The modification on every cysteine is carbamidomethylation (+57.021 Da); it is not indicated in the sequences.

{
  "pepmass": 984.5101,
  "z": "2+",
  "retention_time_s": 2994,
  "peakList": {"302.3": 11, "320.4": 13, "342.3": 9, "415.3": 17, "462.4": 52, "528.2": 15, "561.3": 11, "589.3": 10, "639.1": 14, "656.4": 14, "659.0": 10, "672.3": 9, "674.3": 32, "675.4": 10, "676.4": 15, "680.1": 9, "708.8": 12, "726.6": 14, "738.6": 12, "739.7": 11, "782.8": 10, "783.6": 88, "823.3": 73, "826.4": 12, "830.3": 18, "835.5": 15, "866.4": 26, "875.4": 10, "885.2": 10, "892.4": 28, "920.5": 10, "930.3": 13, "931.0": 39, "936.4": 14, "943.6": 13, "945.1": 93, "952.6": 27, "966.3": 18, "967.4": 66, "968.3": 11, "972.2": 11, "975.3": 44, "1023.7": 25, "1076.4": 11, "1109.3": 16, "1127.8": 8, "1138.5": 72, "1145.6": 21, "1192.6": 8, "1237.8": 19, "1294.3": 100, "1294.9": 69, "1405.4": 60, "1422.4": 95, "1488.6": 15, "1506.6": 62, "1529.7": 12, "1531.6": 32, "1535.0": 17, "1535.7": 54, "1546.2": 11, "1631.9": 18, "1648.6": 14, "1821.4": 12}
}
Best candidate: M(+15.99)ATILQGVDSIFDVDTVK - very strong, 99%
Modified residues: oxidation on M1 | Chemical formula: C86H142N20O30S | Mass error: +6.9 ppm | Share of listed intensity explained: 48% | Bonds covered: 13 of 17 | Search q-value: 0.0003 | Protein match: Alanine--tRNA ligase (alaS_1, A0A136WHM0) | Location: 232-249 | Species: Anaerotignum neopropionicum
Marked peaks: y12 = 1294.3, y13 = 1422.4, y7 = 823.3, y10 = 1138.5, b14 = 1506.6, y14 = 1535.7, y4 = 462.4, precursor-H2O^2 = 975.3, b6 = 674.3, y9 = 1023.7, b11 = 1145.6, y11 = 1237.8, b8 = 830.3, y15-NH3 = 1631.9, b4-H2O = 415.3, b14-H2O = 1488.6, y6 = 676.4, b5-H2O = 528.2, b6-H2O = 656.4, y8 = 936.4, y15 = 1648.6, y5 = 561.3, y16^2 = 875.4, b6 13C = 675.4

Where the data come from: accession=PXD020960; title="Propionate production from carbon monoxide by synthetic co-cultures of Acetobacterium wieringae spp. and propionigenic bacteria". Species listed for the study: Acetobacterium wieringae and Anaerotignum neopropionicum DSM 3847. Sample conditions: strain: Acetobacterium wieringae strain JM + Anaerotignum neopropionicum DSM 3847; material: cell pellet; treatment: carbon monoxide with 20 mM acetate; medium: basal medium with 1 mM formate, 0.1 g/L yeast extract, 20 mM acetate, CO/N2/CO2 (50:30:20) headspace; time: day 4; extract: SDS lysate, in-gel trypsin digest; fraction: gel slice 1. Enzyme used for proteolysis: trypsin. The instrument was LTQ Orbitrap, and the fragmentation method was CID. Fragments were measured at unit resolution, so match them within 0.5 m/z.